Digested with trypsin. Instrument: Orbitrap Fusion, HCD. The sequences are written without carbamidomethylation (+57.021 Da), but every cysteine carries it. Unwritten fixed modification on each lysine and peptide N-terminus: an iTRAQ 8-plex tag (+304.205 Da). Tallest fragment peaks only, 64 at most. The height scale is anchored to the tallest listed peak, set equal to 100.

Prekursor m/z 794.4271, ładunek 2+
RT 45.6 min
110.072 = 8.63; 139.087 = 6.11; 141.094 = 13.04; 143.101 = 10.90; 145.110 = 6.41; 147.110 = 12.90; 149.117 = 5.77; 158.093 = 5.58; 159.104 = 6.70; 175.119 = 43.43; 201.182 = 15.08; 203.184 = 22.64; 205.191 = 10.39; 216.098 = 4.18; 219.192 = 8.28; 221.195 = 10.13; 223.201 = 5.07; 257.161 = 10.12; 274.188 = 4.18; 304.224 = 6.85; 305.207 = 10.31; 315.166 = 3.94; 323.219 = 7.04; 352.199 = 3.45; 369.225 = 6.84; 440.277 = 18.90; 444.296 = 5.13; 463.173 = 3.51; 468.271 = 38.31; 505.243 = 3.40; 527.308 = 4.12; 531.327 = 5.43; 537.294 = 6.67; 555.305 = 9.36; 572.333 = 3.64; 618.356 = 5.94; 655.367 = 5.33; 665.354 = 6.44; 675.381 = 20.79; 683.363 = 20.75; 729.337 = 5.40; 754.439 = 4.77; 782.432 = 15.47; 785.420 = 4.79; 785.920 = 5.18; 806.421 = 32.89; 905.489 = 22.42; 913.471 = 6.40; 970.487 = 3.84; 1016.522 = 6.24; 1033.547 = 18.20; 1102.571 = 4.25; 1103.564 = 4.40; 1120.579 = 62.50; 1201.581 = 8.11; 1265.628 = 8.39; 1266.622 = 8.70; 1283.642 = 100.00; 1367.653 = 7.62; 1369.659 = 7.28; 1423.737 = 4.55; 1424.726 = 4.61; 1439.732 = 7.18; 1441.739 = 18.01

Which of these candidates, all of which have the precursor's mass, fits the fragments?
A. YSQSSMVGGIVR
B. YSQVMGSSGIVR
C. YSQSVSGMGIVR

B (YSQVMGSSGIVR).

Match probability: 99%
Assigned peaks:
m/z 158.093: y1-NH3
m/z 175.119: y1
m/z 216.098: internal SQ
m/z 257.161: y2-NH3
m/z 274.188: y2
m/z 315.166: internal SQV
m/z 440.277: a1
m/z 444.296: y4
m/z 468.271: b1
m/z 527.308: a2
m/z 531.327: y5
m/z 537.294: b2-H2O
m/z 555.305: b2
m/z 618.356: y6
m/z 655.367: a3
m/z 665.354: b3-H2O
m/z 675.381: y7
m/z 683.363: b3
m/z 754.439: a4
m/z 782.432: b4
m/z 785.420: p-H2O++
m/z 785.920: p-NH3++
m/z 806.421: y8
m/z 905.489: y9
m/z 913.471: b5
m/z 970.487: b6
m/z 1016.522: y10-NH3
m/z 1033.547: y10
m/z 1102.571: y11-H2O
m/z 1103.564: y11-NH3
m/z 1120.579: y11
m/z 1201.581: b9